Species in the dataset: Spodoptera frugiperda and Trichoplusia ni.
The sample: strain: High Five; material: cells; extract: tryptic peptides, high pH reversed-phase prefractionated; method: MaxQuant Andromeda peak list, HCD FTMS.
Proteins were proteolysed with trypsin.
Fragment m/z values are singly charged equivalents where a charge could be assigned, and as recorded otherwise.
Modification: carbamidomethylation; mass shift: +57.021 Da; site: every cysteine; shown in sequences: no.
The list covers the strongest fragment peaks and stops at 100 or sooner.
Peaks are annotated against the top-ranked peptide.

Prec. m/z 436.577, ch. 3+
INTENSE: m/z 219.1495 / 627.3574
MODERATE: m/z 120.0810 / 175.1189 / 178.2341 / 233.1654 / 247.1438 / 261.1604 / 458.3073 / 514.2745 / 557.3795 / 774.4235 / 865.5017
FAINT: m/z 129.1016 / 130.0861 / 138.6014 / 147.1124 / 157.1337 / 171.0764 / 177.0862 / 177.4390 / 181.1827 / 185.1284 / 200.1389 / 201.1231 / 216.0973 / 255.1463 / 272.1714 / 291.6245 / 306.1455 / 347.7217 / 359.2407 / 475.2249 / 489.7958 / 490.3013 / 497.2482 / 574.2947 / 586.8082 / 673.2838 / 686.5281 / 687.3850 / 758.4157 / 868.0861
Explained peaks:
458.3073 y4
175.1189 y1
557.3795 y5
865.5017 y8
347.7217 y6++
490.3013 y9++ iso1
359.2407 y3
216.0973 b2
489.7958 y9++
Hits:
* TNNLGNHVVIAR, probability 0.99
PTMs: none | Matched intensity: 18% | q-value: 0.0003 | Neutral mass: 1306.709 Da